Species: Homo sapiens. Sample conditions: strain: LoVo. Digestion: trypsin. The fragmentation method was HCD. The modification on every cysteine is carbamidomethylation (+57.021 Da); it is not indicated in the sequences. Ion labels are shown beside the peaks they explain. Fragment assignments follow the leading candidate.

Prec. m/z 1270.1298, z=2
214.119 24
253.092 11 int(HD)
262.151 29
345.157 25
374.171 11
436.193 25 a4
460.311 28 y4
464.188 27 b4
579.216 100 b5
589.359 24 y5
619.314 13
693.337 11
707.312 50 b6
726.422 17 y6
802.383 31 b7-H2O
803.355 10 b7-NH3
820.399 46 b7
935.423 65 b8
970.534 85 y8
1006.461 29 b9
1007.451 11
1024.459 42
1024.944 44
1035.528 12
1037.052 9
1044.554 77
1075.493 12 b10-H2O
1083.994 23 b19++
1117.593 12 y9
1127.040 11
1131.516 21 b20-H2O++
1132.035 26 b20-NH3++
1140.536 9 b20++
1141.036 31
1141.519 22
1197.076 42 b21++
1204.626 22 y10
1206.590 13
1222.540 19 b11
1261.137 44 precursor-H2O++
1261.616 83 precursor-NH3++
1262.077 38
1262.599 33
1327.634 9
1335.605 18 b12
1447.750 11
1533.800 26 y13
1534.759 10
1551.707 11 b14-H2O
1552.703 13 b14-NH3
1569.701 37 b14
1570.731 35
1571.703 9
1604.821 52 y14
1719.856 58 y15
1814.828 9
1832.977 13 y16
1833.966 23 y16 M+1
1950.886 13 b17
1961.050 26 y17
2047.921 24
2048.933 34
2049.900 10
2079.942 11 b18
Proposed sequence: (-17.03)-QSQHDKIDASELSFPFHESILK
Estimated probability: 99%
Molecular formula: C114H171N29O37 | Monoisotopic mass: 2538.2391 Da | Precursor error: +2.4 ppm | Intensity explained: 66% | Bonds covered: 16 of 21 | Source protein: Lamina-associated polypeptide 2, isoform alpha (TMPO, P42166) | Location: 479-500 | Protein's organism: Homo sapiens